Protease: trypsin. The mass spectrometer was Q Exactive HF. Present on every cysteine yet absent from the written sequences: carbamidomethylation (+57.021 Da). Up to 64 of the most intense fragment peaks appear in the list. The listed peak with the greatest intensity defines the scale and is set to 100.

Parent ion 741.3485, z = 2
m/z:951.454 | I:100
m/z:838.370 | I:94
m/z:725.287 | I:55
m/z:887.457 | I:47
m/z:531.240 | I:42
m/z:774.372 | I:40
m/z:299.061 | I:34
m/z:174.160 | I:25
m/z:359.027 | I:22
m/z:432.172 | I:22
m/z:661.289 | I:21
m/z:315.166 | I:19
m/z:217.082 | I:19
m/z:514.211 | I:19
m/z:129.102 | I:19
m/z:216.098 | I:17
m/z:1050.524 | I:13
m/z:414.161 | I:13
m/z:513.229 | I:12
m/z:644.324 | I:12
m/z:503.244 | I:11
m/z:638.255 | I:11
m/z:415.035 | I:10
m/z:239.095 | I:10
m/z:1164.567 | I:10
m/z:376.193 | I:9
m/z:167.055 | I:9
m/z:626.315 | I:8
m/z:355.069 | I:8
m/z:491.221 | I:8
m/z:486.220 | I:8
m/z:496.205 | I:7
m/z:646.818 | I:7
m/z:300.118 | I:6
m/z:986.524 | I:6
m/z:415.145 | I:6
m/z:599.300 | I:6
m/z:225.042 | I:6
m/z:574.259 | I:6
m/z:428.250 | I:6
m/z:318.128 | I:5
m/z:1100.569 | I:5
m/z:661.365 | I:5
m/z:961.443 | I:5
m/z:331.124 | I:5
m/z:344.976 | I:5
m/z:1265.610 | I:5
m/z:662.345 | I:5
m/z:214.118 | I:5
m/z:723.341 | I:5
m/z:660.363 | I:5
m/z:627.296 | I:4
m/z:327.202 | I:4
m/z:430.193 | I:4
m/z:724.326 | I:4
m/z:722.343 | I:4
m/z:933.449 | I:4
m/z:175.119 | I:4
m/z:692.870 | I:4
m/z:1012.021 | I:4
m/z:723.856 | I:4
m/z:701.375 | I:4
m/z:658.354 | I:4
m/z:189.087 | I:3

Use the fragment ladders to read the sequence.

In neutral form, the 2+ precursor at m/z 741.3485 has a mass of 1480.682 Da.

y ions: C-terminus first, starting mass water plus a proton (19.018):
y1 175.119: +156.101 = R
y3 376.193: +201.074 = a gap that may be N + S (this step gives no order)
y4 491.221: +115.028 = D
y5 638.255: +147.034 = M(+15.99)
y6 725.287: +87.032 = S
y7 838.370: +113.083 = L/I
y8 951.454: +113.084 = L/I
y9 1050.524: +99.070 = V
y10 1164.567: +114.043 = N
y11 1265.610: +101.043 = T
MH+ minus the last y ion: 216.08 = a gap that may be D + T, or E + S (this step gives no order)

Reading the b ions from the N-terminus, with a proton (1.007) as the start:
b2 217.082: +216.075 = a gap that may be D + T, or E + S (this step gives no order)
b3 318.128: +101.046 = T
b4 432.172: +114.044 = N
b5 531.240: +99.068 = V
b6 644.324: +113.084 = L/I

The steps fix [gap 216.075]TNVLLSM(+15.99)D[gap 201.074]R, where a mass stands for residues that they leave open. L is written for L/I.

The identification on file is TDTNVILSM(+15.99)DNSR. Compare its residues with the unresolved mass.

Gap 216.075 -> TD (216.075)
Gap 201.074 -> NS (201.075)
The peptide's calculated mass is 1480.683 Da.

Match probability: 99%
Fragment annotation:
175.12 → y1
376.19 → y3
491.22 → y4
638.26 → y5
725.29 → y6
838.37 → y7
951.45 → y8
1050.52 → y9
1164.57 → y10
1265.61 → y11
217.08 → b2
318.13 → b3
432.17 → b4
531.24 → b5
644.32 → b6
574.26 → y5-CH4SO
661.29 → y6-CH4SO
774.37 → y7-CH4SO
887.46 → y8-CH4SO
933.45 → y8-H2O
986.52 → y9-CH4SO
1100.57 → y10-CH4SO
300.12 → b3-H2O
414.16 → b4-H2O
415.15 → b4-NH3
513.23 → b5-H2O
514.21 → b5-NH3
626.32 → b6-H2O
627.30 → b6-NH3
189.09 → a2
503.24 → a5
214.12 → NV internal
216.10 → TN internal
315.17 → TNV internal
327.20 → NVI internal
331.12 → DTN internal
428.25 → TNVI internal
430.19 → DTNV internal